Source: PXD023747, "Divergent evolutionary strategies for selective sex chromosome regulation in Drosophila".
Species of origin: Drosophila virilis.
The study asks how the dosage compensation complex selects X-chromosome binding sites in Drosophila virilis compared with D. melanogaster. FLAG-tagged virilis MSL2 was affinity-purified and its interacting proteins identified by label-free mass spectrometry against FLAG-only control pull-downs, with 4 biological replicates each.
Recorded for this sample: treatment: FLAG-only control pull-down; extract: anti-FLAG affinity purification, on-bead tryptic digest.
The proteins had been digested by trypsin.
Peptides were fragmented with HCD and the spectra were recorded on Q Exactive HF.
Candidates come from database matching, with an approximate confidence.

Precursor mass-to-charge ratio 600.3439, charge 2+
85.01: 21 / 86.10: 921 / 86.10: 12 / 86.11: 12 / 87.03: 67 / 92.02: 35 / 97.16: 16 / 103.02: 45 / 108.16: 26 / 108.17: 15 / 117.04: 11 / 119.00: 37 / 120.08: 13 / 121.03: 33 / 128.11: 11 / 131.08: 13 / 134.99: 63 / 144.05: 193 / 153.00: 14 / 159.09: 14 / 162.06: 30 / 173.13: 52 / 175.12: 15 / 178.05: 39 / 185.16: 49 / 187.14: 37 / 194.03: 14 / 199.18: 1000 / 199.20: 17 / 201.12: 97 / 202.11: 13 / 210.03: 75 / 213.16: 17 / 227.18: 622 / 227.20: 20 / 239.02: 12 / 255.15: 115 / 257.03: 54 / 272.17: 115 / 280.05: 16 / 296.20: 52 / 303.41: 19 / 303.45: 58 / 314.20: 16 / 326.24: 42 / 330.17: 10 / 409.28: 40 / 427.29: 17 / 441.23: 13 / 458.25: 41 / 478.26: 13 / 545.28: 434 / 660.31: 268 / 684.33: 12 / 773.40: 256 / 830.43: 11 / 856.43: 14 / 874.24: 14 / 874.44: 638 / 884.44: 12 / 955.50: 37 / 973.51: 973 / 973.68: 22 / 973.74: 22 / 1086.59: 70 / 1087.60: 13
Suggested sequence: IIVTIDSWPR (0.99)
PTMs: none; Formula: C56H90N14O15; Mass error: +1.9 ppm; Matched intensity: 83%; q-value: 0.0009; Protein's organism: Drosophila virilis; Measured neutral mass: 1198.673 Da; Residues whose order the peaks leave open: none
Matched peaks: 86.10 = Imm-L/I; 159.09 = Imm-W; 173.13 = internal VT-CO; 175.12 = y1; 185.16 = internal IV-CO; 199.18 = a2; 201.12 = internal VT; 213.16 = internal IV; 227.18 = b2; 255.15 = y2-NH3; 272.17 = y2; 326.24 = b3; 330.17 = internal TID; 409.28 = b4-H2O; 427.29 = b4; 441.23 = y3-NH3; 458.25 = y3; 478.26 = y8-H2O^2+; 545.28 = y4; 660.31 = y5; 773.40 = y6; 856.43 = y7-H2O; 874.44 = y7; 955.50 = y8-H2O; 973.51 = y8; 1086.59 = y9